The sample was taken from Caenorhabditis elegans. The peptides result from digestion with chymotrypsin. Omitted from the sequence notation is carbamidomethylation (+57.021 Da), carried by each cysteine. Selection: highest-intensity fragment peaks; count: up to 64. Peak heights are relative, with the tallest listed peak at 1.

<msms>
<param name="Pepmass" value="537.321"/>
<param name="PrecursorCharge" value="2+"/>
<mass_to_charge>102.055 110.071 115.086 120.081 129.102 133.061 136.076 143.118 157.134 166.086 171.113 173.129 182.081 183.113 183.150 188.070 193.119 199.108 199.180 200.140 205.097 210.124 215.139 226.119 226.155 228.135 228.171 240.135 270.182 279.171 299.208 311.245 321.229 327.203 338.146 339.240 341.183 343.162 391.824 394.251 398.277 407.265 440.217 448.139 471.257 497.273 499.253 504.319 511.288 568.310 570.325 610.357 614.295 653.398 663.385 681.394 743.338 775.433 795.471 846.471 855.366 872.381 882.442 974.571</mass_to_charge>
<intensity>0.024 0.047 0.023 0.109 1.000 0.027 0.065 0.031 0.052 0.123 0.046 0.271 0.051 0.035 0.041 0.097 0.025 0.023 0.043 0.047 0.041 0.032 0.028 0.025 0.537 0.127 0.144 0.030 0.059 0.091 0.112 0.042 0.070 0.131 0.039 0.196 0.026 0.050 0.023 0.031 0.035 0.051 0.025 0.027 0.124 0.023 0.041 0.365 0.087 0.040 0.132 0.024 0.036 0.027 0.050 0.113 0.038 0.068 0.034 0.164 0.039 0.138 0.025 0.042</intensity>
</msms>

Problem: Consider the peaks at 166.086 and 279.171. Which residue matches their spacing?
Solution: The step is 113.085; leucine or isoleucine (L/I) has residue mass 113.084 and matches it.

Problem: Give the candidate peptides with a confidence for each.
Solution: VKAVGDPKLF
Estimated confidence: 99%
Not ruled out: nothing close

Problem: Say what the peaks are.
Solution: 166.086 y1 | 279.171 y2 | 407.265 y3 | 504.319 y4 | 775.433 y7 | 846.471 y8 | 974.571 y9 | 228.171 b2 | 299.208 b3 | 398.277 b4 | 570.325 b6 | 795.471 b8 | 228.135 internal-AVG | 339.240 internal-PKL | 341.183 internal-DPK | 343.162 internal-AVGD | 120.081 imm. F